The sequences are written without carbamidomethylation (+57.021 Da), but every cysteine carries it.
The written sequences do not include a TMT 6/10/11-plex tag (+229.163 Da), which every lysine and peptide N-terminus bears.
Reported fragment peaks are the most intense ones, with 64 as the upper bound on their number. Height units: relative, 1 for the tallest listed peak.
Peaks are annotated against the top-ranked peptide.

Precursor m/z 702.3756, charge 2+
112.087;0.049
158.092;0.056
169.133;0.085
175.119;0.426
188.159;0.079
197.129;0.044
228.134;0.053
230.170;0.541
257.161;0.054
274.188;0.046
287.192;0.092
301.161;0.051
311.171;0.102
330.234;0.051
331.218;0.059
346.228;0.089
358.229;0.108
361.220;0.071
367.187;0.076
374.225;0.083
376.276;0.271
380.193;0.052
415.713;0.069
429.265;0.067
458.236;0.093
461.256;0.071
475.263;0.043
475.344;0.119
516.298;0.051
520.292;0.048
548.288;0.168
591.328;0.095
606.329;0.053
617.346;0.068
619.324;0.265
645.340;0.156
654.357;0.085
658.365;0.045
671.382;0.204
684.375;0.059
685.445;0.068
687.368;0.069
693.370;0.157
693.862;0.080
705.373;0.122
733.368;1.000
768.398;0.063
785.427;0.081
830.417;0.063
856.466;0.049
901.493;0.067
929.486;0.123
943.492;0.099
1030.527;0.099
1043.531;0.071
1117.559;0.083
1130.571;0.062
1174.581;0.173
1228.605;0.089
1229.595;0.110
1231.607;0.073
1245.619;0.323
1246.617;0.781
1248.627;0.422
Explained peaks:
175.119  y(1)
274.188  y(2)
361.220  y(3)
475.263  y(4)
671.382  y(6)
785.427  y(7)
856.466  y(8)
943.492  y(9)
1030.527  y(10)
1117.559  y(11)
287.192  b(1)
374.225  b(2)
461.256  b(3)
548.288  b(4)
619.324  b(5)
733.368  b(6)
830.417  b(7)
929.486  b(8)
1043.531  b(9)
1130.571  b(10)
158.092  y(1)-NH3
257.161  y(2)-NH3
458.236  y(4)-NH3
654.357  y(6)-NH3
768.398  y(7)-NH3
346.228  a(2)
520.292  a(4)
591.328  a(5)
705.373  a(6)
901.493  a(8)
693.370  parent-H2O++
693.862  parent-NH3++
169.133  internal PV-CO
197.129  internal PV
311.171  internal NPV
112.087  immonium R-NH3
230.170  whole tag
First choice: GSSSANPVNSVR, firm
Modifications: only the fixed ones
Formula: C54[13C]4H99N18[15N]O21
Theoretical neutral mass: 1402.7367 Da
Precursor mass error: -0.1 ppm
Taxon: Homo sapiens

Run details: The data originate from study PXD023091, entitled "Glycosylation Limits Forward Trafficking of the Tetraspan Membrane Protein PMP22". The sample comes from Homo sapiens. Sample conditions: strain: HEK293; material: cell lysate; treatment: anti-myc co-immunoprecipitation (PMP22 bait); extract: anti-myc immunoprecipitate; method: TMT 6-plex, MudPIT LC-MS/MS. The peptides result from digestion with trypsin. Fragmentation was done with HCD.